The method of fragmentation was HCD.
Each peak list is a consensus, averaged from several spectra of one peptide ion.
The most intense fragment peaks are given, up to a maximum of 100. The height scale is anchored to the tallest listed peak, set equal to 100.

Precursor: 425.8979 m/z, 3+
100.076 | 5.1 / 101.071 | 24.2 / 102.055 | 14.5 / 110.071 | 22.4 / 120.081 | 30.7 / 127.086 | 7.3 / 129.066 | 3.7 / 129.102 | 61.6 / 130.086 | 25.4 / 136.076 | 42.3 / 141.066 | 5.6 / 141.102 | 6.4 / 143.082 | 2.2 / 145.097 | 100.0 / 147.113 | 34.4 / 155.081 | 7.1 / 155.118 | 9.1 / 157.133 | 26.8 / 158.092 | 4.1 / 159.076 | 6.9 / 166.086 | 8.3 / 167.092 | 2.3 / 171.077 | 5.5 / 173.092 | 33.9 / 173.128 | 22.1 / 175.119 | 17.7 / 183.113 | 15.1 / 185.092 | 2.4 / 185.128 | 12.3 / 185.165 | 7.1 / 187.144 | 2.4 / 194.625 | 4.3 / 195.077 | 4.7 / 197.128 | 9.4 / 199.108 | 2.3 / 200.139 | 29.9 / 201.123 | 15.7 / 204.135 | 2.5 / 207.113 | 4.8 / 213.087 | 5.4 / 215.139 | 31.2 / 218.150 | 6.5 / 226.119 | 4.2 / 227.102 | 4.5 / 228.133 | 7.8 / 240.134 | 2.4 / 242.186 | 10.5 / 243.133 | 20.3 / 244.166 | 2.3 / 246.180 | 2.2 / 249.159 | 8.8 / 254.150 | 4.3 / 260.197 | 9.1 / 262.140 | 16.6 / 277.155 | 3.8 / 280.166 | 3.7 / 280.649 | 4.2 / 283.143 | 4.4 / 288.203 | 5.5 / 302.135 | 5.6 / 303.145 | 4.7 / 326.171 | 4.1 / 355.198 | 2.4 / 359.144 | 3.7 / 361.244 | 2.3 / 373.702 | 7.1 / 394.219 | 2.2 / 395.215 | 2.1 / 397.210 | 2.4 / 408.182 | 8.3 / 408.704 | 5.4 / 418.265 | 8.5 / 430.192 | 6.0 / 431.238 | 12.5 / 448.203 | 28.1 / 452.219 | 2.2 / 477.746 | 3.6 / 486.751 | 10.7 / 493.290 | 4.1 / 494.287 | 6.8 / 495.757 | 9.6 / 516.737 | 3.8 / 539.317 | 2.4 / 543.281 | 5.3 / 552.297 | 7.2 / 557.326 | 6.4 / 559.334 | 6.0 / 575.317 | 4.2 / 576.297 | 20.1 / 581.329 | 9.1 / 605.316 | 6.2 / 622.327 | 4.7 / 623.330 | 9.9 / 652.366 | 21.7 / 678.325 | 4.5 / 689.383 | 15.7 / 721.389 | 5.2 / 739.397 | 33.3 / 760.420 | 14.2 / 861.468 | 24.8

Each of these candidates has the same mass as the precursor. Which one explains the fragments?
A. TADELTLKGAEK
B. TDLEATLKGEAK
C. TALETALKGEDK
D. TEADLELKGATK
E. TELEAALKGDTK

TALETALKGEDK, choice C.

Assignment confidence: 0.99
What each peak is:
- 102.055: immonium E
- 129.102: y1-H2O
- 130.086: y1-NH3
- 145.097: a2
- 147.113: y1
- 155.081: b2-H2O
- 173.092: b2
- 262.140: y2
- 302.135: ETA internal
- 397.210: b4-H2O
- 430.192: y4-H2O
- 431.238: y8²⁺
- 448.203: y4
- 486.751: y9-H2O²⁺
- 495.757: y9²⁺
- 552.297: y10²⁺
- 576.297: y5
- 689.383: y6
- 760.420: y7
- 861.468: y8